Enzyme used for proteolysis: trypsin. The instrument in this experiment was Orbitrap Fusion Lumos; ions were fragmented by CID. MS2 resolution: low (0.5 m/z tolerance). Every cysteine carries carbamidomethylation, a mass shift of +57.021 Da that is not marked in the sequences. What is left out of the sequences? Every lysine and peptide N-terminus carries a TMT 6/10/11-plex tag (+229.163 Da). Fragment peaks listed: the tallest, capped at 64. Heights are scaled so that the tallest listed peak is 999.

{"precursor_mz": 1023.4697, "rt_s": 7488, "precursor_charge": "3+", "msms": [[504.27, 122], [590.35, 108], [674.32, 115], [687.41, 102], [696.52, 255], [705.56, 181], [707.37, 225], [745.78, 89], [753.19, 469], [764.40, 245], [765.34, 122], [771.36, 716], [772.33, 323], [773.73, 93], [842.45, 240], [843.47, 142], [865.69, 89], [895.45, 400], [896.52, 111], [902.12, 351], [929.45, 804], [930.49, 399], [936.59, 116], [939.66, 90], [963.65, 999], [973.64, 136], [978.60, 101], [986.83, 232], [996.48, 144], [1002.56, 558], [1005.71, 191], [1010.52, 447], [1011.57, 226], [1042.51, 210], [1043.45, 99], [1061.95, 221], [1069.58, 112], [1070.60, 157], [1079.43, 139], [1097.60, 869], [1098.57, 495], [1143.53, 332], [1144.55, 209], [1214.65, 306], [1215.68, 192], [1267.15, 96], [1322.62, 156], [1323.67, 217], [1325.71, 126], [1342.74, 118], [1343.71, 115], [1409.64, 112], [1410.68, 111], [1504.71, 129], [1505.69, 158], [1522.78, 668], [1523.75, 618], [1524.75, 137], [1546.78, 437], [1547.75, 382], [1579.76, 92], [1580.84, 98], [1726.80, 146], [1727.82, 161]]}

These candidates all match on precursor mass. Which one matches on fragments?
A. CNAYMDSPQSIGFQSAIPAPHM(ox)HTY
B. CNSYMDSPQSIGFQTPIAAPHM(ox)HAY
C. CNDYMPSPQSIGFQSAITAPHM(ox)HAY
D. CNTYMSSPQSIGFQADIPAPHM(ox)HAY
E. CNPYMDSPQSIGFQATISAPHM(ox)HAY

The peptide is CNPYMDSPQSIGFQATISAPHM(ox)HAY (E).

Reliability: secure, 98%
Identified fragments: 504.27 b2; 674.32 y5; 705.56 b10^2; 745.78 y13^2; 764.40 b4; 765.34 b4+i; 771.36 y6; 772.33 y6+i; 842.45 y7; 843.47 y7+i; 895.45 b5; 896.52 b5+i; 929.45 y8; 930.49 y8+i; 939.66 b23^3; 963.65 b15^2; 986.83 y18^2; 1010.52 b6; 1011.57 b6+i; 1042.51 y9; 1043.45 y9+i; 1070.60 b17^2; 1097.60 b7; 1098.57 b7+i; 1143.53 y10; 1144.55 y10+i; 1214.65 y11; 1215.68 y11+i; 1322.62 b9; 1342.74 y12; 1343.71 y12+i; 1409.64 b10; 1410.68 b10+i; 1504.71 b11-18; 1505.69 b11-17; 1522.78 b11; 1523.75 b11+i; 1546.78 y14; 1547.75 y14+i; 1579.76 b12; 1580.84 b12+i; 1726.80 b13; 1727.82 b13+i